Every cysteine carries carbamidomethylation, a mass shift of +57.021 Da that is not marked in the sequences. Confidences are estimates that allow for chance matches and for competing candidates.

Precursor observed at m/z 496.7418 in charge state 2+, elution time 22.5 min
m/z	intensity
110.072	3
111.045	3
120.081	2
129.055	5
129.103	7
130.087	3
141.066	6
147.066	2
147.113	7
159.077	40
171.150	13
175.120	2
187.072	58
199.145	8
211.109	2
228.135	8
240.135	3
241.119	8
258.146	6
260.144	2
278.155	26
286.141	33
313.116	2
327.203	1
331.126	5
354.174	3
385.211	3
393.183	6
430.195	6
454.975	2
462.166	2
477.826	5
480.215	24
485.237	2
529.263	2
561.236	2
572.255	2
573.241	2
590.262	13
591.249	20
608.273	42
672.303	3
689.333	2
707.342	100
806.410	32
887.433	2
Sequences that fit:
1) DAVVQSDMK, 0.99
Modified residues: none
Formula: C40H69N11O16S
Matched intensity: 89%
Bond coverage: 7 of 8
Observed mass: 991.469 Da
Annotation: y1-H2O = 129.103; y1-NH3 = 130.087; y1 = 147.113; a2 = 159.077; int. VV-CO = 171.150; b2 = 187.072; int. VV = 199.145; int. VQ = 228.135; a3 = 258.146; y2-H2O = 260.144; y2 = 278.155; b3 = 286.141; int. QSD-H2O = 313.116; int. VVQ = 327.203; int. QSD = 331.126; y6(2+) = 354.174; b4 = 385.211; y3 = 393.183; int. VQSD = 430.195; int. QSDM = 462.166; y4 = 480.215; y5-H2O = 590.262; y5-NH3 = 591.249; y5 = 608.273; y6-H2O = 689.333; y6 = 707.342; y7 = 806.410

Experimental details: Origin (species): Homo sapiens. The method of fragmentation was HCD.